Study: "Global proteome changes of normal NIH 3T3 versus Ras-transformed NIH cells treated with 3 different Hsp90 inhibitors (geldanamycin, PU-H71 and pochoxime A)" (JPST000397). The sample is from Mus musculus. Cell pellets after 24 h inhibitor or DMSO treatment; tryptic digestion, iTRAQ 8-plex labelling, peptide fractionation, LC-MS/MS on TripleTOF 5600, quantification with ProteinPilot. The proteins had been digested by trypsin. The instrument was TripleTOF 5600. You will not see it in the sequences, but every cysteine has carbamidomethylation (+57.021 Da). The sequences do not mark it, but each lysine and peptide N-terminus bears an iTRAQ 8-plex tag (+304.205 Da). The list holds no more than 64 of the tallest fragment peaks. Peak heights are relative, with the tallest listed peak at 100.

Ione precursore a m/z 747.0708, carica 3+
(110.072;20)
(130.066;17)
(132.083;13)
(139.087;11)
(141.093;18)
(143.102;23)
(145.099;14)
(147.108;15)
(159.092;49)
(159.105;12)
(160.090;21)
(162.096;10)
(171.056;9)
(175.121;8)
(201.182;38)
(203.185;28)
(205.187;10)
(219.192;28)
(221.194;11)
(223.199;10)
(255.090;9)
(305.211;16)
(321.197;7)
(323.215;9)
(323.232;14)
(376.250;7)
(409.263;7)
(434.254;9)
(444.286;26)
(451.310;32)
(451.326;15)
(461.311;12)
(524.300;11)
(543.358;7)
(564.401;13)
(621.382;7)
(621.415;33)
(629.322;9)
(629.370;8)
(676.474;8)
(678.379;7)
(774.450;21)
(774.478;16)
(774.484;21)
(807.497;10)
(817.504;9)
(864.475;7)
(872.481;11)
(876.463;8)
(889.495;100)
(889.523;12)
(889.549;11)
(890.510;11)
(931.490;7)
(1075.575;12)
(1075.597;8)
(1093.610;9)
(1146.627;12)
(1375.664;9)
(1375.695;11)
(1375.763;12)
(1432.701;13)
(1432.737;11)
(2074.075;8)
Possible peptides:
#1 RVVDDWANDGWGLK	0.99
Formula: C87[13C]14H155N27[15N]2O28
Theoretical neutral mass: 2238.2007 Da
Error: -4.5 ppm
Explained intensity: 35%
Cleavages seen: 10 of 13
From protein: Calnexin (Canx, P35564)
Residues: 446-459
Precursor neutral mass: 2238.191 Da
Peaks accounted for: y1 +K (451.326), y2 +L (564.401), y3 +G (621.415), y4 +W (807.497), y7 +NDG (1093.610), b1 +R (461.311), b4 +VVD (774.478), b5 +D (889.495), b6 +W (1075.575), b7 +A (1146.627), b9 +ND (1375.695), b10 +G (1432.701), b2-NH3 (543.358), b5-NH3 (872.481), immonium W (159.092), intact tag (305.211)